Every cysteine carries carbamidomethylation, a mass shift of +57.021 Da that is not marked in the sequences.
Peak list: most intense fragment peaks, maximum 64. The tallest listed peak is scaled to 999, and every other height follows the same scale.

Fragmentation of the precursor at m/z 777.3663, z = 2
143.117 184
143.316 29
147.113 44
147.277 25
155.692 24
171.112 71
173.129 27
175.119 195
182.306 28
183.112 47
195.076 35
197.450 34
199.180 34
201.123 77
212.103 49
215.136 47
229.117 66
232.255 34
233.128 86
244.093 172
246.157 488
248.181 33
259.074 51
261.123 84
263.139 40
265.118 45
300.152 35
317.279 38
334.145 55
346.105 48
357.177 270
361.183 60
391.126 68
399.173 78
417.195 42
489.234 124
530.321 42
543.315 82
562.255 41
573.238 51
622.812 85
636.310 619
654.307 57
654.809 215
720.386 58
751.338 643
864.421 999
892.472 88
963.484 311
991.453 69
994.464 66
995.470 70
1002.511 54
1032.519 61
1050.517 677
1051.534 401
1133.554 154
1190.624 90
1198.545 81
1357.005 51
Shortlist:
- LDQM(+15.99)SVIDFQDAR - high
Molecular formula: C65H104N18O24S
Calculated mass: 1552.7192 Da
Precursor error: -0.7 ppm
Explained intensity: 63%
Bonds covered: 10 of 12
Order taken from the database: L1-D2, F9-Q10
Ions assigned: 864.421 -> y7; 1050.517 -> y9; 751.338 -> y6; 636.310 -> y5; 246.157 -> y2; 963.484 -> y8; 357.177 -> b3; 175.119 -> y1; 244.093 -> internal DQ; 1133.554 -> y10-CH4SO; 201.123 -> a2; 391.126 -> internal DQM(+15.99); 229.117 -> b2; 1032.519 -> y9-H2O; 361.183 -> y3; 654.307 -> y11-H2O²⁺; 334.145 -> internal M(+15.99)SV; 573.238 -> b5-H2O

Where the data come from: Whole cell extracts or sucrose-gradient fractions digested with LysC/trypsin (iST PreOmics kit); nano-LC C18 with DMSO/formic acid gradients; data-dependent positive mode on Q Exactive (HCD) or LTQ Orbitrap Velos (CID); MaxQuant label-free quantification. Sample details: organism: Bdellovibrio bacteriovorus; material: cells; extract: whole cell extract; method: Q Exactive, HCD, 120 min gradient. The proteins were cleaved with trypsin. MS/MS fragmentation: HCD.